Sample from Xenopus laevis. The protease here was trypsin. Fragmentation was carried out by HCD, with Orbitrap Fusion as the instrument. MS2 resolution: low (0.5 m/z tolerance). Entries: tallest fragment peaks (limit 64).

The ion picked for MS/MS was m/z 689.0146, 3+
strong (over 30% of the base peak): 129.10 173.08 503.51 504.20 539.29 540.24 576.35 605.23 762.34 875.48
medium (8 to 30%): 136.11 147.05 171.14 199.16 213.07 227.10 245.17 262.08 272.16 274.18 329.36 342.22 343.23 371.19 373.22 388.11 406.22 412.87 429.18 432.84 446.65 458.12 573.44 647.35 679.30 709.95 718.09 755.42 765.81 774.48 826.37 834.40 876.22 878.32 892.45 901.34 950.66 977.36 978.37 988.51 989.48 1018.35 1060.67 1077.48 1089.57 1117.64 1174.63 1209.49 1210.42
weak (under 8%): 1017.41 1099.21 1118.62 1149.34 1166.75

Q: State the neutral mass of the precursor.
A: Applying (m/z − 1.00728) × 3 yields 2064.022 Da.

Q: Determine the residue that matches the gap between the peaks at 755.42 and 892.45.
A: Taking the difference yields 137.03, in agreement with histidine (H), residue mass 137.06.

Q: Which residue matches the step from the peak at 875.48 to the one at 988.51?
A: Peak-to-peak difference 113.03; matches leucine or isoleucine (L/I), residue mass 113.08.

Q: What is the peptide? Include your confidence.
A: (pyro)-QGMIRDAHNALLDIQSSGR
Estimated confidence: confident, 99%

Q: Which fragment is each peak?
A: {"a3": 272.16, "y4": 406.22, "b8++": 446.65, "b9++": 504.20, "b10++": 539.29, "y6": 647.35, "b13++": 709.95, "b7": 755.42, "y7": 762.34, "y8": 875.48, "b8": 892.45, "y9": 988.51, "b10": 1077.48}

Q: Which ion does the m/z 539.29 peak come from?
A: The peak at m/z 539.29 belongs to b10++, i.e. the first 10 residues (QGMIRDAHNA), charge 2+.

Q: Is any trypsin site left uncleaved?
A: Cleavage was missed after R5, for a total of 1.

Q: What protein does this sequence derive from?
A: Eukaryotic translation initiation factor 3 subunit C (eif3c, Q4QR58), residues 625 to 643; number of other genes with the same peptide: 3.

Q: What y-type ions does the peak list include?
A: y4, y6, y7, y8 and y9.